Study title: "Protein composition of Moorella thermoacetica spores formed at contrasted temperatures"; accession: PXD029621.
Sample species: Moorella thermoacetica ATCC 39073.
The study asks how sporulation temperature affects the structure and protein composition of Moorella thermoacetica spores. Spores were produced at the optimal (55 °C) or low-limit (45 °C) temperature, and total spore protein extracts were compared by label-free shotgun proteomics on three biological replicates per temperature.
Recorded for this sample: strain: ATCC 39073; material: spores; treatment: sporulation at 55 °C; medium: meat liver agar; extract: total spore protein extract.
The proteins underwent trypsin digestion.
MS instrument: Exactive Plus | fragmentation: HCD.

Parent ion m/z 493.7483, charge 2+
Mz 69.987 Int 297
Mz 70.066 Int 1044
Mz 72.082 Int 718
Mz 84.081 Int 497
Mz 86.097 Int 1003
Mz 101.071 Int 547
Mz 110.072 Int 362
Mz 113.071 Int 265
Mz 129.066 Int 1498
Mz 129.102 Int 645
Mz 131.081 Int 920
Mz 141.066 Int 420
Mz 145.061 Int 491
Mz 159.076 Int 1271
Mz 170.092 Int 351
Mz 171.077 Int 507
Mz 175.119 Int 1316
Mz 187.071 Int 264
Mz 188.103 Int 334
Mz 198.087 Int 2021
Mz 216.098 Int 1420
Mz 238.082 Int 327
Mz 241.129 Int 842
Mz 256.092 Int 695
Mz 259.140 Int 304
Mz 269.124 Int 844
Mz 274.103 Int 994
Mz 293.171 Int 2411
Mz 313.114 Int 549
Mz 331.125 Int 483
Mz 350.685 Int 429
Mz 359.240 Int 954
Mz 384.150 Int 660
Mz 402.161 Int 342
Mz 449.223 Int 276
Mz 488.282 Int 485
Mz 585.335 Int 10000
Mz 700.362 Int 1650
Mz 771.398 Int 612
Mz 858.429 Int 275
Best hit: AGSADPEAIR
Reliability: 0.99
Formula: C40H67N13O16 | Monoisotopic mass: 985.4829 Da | Mass error: -0.8 ppm | Intensity explained: 86% | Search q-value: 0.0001 | Residues the ladder does not order: A1-G2, A8-I9
What each peak is: immonium P = 70.066; immonium L/I = 86.097; a2 = 101.071; b2 = 129.066; SA-CO internal = 131.081; SA-H2O internal = 141.066; GS internal = 145.061; SA internal = 159.076; y1 = 175.119; AD internal = 187.071; a3 = 188.103; b3-H2O = 198.087; b3 = 216.098; SAD-H2O internal = 256.092; b4-H2O = 269.124; SAD internal = 274.103; y5++ = 293.171; GSAD internal = 331.125; y6++ = 350.685; y3 = 359.240; b5-H2O = 384.150; b5 = 402.161; y9-H2O++ = 449.223; y4 = 488.282; y5 = 585.335; y6 = 700.362; y7 = 771.398; y8 = 858.429